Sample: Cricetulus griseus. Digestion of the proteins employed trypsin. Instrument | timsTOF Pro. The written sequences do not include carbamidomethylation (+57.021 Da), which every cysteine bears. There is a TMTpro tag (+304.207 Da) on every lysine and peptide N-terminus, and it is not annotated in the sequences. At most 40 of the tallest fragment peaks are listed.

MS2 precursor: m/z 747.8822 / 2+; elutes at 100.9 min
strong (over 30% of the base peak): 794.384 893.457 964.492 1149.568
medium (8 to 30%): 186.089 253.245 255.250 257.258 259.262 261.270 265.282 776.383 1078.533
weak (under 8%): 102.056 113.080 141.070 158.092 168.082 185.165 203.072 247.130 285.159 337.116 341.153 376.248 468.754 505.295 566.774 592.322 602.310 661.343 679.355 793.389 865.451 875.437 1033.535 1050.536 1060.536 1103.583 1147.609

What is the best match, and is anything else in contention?
- AESSDVANAVLD | secure

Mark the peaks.
y2: 247.130
y6: 602.310
b1: 376.248
b2: 505.295
b3: 592.322
b4: 679.355
b5: 794.384
b6: 893.457
b7: 964.492
b8: 1078.533
b9: 1149.568
b4-H2O: 661.343
b5-H2O: 776.383
b6-H2O: 875.437
b8-H2O: 1060.536
a8: 1050.536
int. AN-CO: 158.092
int. AN: 186.089
Imm-E: 102.056

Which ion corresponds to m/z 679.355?
At m/z 679.355: b4, corresponding to the first 4 residues (AESS), charge 1+.

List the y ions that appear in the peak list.
y2 and y6.

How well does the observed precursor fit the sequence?
Theory gives m/z 747.8840; the error is then -2.4 ppm.